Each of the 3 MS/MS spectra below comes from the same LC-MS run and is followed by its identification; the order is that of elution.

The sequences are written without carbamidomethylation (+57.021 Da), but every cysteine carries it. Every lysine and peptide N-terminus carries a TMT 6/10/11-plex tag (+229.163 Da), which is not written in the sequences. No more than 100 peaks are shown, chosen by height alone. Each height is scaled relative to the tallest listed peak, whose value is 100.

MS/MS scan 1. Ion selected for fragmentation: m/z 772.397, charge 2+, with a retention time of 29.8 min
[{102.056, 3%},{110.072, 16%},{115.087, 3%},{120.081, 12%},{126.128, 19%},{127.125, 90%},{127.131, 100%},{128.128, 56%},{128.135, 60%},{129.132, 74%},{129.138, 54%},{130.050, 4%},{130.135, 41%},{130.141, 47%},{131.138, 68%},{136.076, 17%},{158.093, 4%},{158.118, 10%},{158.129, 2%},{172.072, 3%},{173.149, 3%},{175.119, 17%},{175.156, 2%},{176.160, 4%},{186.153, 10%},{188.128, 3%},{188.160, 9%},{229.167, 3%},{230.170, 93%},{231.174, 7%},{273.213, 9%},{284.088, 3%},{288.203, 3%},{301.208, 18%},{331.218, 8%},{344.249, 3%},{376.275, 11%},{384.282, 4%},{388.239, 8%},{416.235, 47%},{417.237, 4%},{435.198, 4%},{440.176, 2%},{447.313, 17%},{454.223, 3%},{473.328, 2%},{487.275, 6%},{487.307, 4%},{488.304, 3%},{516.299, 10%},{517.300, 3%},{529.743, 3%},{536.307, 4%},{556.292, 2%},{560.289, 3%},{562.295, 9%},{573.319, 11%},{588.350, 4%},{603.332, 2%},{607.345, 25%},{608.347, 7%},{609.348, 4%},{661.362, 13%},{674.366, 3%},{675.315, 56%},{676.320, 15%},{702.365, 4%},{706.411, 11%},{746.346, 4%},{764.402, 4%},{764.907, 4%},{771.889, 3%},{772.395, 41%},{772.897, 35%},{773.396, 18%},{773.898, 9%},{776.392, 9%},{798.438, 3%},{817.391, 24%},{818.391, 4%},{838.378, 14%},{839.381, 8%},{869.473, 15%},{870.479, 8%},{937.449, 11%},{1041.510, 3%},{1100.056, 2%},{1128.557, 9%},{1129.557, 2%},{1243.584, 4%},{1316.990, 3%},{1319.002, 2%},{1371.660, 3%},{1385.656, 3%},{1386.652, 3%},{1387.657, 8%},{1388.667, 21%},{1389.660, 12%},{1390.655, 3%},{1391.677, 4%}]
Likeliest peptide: ADSGDYVCKA - near certain
Calculated mass: 1542.7754 Da; Share of listed intensity explained: 76%; Backbone bonds with an ion: 7 of 9; Protein match: Titin (Ttn, A2ASS6); Protein positions: 9299-9308; Protein's organism: Mus musculus; Measured neutral mass: 1542.779 Da; Termini: one end was not made by the enzyme; Order not fixed by the main ion series: S3-G4, K9-A10
Peak assignments: 447.313: y2 | 607.345: y3 | 706.411: y4 | 869.473: y5 | 1128.557: y8 | 1243.584: y9 | 301.208: b1 | 416.235: b2 | 560.289: b4 | 675.315: b5 | 838.378: b6 | 937.449: b7 | 273.213: a1 | 388.239: a2 | 772.395: p^2 | 136.076: immonium Y | 230.170: intact tag | 126.128: tag reporter | 127.125: tag reporter | 127.131: tag reporter | 128.128: tag reporter | 128.135: tag reporter | 129.132: tag reporter | 129.138: tag reporter | 130.135: tag reporter | 130.141: tag reporter | 131.138: tag reporter | 231.174: intact tag iso1 | 417.237: b2 iso1 | 608.347: y3 iso1 | 609.348: y3 iso2 | 676.320: b5 iso1 | 772.897: p^2 iso1 | 773.396: p^2 iso2 | 773.898: p^2 iso3 | 839.381: b6 iso1 | 870.479: y5 iso1 | 1129.557: y8 iso1

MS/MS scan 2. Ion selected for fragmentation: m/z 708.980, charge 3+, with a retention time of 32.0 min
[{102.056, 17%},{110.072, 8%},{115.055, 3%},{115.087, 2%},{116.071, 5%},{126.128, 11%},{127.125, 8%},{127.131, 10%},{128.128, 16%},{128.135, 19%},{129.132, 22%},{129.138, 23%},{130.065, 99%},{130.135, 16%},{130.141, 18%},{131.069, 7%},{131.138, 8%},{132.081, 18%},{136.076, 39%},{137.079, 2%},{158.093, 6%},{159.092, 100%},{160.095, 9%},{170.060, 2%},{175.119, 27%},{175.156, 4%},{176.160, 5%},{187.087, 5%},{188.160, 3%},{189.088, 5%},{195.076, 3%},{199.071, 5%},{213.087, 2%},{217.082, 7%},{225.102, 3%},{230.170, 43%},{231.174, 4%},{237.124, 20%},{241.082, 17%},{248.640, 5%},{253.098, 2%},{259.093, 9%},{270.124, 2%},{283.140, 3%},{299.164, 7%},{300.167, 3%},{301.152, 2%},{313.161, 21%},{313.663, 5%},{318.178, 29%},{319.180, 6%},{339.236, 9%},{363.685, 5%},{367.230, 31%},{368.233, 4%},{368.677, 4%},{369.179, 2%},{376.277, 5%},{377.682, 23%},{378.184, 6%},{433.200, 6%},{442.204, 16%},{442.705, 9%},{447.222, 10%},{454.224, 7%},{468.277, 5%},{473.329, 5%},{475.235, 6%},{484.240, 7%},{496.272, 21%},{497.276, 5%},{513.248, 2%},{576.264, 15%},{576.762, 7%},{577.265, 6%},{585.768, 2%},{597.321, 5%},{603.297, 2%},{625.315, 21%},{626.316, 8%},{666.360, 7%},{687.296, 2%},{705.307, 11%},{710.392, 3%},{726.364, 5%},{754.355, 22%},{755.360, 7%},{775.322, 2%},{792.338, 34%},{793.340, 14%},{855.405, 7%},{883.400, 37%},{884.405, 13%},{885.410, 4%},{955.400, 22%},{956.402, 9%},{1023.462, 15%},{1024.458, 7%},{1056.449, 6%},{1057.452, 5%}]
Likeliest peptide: HEEEEWTYSEEEE[Methyl]R - very likely
Calculated mass: 2123.9123 Da; Share of listed intensity explained: 77%; Backbone bonds with an ion: 13 of 13; Protein match: Titin (Ttn, A2ASS6); Protein positions: 10369-10382; Protein's organism: Mus musculus; Measured neutral mass: 2123.918 Da; Order not fixed by the main ion series: none
Peak assignments: 175.119: y1 | 318.178: y2 | 447.222: y3 | 576.264: y4 | 705.307: y5 | 792.338: y6 | 955.400: y7 | 1056.449: y8 | 367.230: b1 | 496.272: b2 | 248.640: b2^2 | 625.315: b3 | 313.161: b3^2 | 754.355: b4 | 377.682: b4^2 | 883.400: b5 | 442.204: b5^2 | 585.768: b7^2 | 158.093: y1-NH3 | 300.167: y2-H2O | 301.152: y2-NH3 | 687.296: y5-H2O | 368.677: b4-H2O^2 | 433.200: b5-H2O^2 | 339.236: a1 | 468.277: a2 | 597.321: a3 | 726.364: a4 | 855.405: a5 | 189.088: SE-CO internal | 199.071: SE-H2O internal | 217.082: SE internal | 241.082: EE-H2O internal | 259.093: EE internal | 102.056: immonium E | 110.072: immonium H | 136.076: immonium Y | 159.092: immonium W | 230.170: intact tag | 126.128: tag reporter | 127.125: tag reporter | 127.131: tag reporter | 128.128: tag reporter | 128.135: tag reporter | 129.132: tag reporter | 129.138: tag reporter | 130.135: tag reporter | 130.141: tag reporter | 131.138: tag reporter | 137.079: immonium Y iso1 | 160.095: immonium W iso1 | 231.174: intact tag iso1 | 313.663: b3^2 iso1 | 319.180: y2 iso1 | 368.233: b1 iso1 | 369.179: b4-H2O^2 iso1 | 378.184: b4^2 iso1 | 442.705: b5^2 iso1 | 497.276: b2 iso1 | 577.265: y4 iso1 | 626.316: b3 iso1 | 755.360: b4 iso1 | 793.340: y6 iso1 | 884.405: b5 iso1 | 885.410: b5 iso2 | 956.402: y7 iso1 | 1057.452: y8 iso1

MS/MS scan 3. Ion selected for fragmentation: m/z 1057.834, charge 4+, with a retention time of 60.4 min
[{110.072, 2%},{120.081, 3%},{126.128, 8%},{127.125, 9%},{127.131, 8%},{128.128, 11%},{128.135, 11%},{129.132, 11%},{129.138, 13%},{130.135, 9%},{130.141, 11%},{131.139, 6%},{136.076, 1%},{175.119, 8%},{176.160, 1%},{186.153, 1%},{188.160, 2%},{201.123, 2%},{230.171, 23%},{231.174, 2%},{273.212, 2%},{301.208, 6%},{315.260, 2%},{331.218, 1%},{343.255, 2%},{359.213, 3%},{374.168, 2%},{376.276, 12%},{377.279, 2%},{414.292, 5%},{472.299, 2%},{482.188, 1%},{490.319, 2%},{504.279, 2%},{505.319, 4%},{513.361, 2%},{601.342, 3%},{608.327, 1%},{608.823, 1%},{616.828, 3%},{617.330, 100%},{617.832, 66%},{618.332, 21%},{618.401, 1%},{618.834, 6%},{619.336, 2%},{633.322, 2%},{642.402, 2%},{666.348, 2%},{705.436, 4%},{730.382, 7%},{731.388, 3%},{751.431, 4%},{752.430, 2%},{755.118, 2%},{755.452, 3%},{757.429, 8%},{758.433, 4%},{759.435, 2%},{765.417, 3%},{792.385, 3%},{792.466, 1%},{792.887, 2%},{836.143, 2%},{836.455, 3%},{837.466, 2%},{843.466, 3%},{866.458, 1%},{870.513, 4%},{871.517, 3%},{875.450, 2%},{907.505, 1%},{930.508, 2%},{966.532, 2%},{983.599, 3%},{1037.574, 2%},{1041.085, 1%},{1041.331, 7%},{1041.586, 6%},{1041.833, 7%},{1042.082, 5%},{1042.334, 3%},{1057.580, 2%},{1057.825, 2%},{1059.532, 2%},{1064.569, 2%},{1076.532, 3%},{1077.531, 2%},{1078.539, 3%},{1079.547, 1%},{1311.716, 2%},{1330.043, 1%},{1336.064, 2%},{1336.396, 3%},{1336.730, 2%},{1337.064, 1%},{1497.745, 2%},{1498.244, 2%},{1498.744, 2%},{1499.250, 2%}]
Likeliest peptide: ALVEDIISLEEVDEDM[Oxidation]KSVVEALKDNFNK isolated at M+3 - very likely
Calculated mass: 4224.2898 Da; Share of listed intensity explained: 38%; Backbone bonds with an ion: 11 of 28; Protein match: Ribosome-recycling factor, mitochondrial (Mrrf, Q9D6S7); Protein positions: 77-105; Protein's organism: Mus musculus; Measured neutral mass: 4227.307 Da (M+3 peak); Order not fixed by the main ion series: S8-K24, N26-F27
Peak assignments: 376.276: y1 | 490.319: y2 | 751.431: y4 | 866.458: y5 | 301.208: b1 | 414.292: b2 | 513.361: b3 | 642.402: b4 | 757.429: b5 | 870.513: b6 | 983.599: b7 | 273.212: a1 | 1041.085: p-CH4SO^4 | 120.081: immonium F | 230.171: intact tag | 126.128: tag reporter | 127.125: tag reporter | 127.131: tag reporter | 128.128: tag reporter | 128.135: tag reporter | 129.132: tag reporter | 129.138: tag reporter | 130.135: tag reporter | 130.141: tag reporter | 131.139: tag reporter | 231.174: intact tag iso1 | 377.279: y1 iso1 | 752.430: y4 iso1 | 758.433: b5 iso1 | 759.435: b5 iso2 | 871.517: b6 iso1 | 1041.331: p-CH4SO^4 iso1 | 1041.586: p-CH4SO^4 iso2 | 1041.833: p-CH4SO^4 iso3

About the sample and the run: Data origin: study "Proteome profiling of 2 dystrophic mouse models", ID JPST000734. Taxon: Mus musculus. The sample: strain: C57BL/6 background; material: tibialis anterior muscle; health: mixed: healthy and Duchenne muscular dystrophy models; multiplexed genotypes: wild type, mdx, mdx52 (3 mice each); fraction: IEF fraction 22. The digestion used trypsin. Fragmentation by HCD; spectra measured on Q Exactive.